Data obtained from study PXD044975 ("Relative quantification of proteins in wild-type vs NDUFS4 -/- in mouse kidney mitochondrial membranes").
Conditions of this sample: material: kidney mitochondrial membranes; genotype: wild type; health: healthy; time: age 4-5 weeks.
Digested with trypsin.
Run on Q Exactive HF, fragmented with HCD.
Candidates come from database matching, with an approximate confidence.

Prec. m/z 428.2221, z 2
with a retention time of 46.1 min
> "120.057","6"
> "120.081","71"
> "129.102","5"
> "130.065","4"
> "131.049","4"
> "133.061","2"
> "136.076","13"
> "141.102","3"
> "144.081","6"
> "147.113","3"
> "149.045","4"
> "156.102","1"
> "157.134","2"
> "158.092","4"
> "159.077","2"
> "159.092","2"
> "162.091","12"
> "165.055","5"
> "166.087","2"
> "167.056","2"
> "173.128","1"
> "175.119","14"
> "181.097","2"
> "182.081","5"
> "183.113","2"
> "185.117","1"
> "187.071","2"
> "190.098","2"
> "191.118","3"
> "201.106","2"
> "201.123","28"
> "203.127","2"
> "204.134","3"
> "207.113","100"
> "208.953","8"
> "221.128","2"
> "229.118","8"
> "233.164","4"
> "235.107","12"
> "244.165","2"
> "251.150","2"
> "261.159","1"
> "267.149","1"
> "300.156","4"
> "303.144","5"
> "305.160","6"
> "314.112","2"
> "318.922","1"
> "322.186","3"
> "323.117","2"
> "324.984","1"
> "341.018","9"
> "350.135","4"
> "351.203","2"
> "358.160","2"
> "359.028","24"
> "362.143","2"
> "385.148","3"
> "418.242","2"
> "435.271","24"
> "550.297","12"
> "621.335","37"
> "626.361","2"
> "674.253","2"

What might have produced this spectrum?
SFADLFR - very strong, 98%

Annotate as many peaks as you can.
a2 at 207.11, immonium F at 120.08, y5 at 621.34, int DL-28 at 201.12, y3 at 435.27, y1 at 175.12, y4 at 550.30, b2 at 235.11, int DL at 229.12, y2-17 at 305.16, y1-17 at 158.09, int LF-28 at 233.16, int ADL at 300.16, y2 at 322.19, y3-17 at 418.24, int AD-28 at 159.08, int AD at 187.07, int LF at 261.16

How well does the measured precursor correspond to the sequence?
The calculated m/z is 428.2216, so the error is +1.2 ppm.

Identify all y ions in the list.
y1, y2, y3, y4 and y5.

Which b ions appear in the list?
b2.

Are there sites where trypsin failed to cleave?
No, none.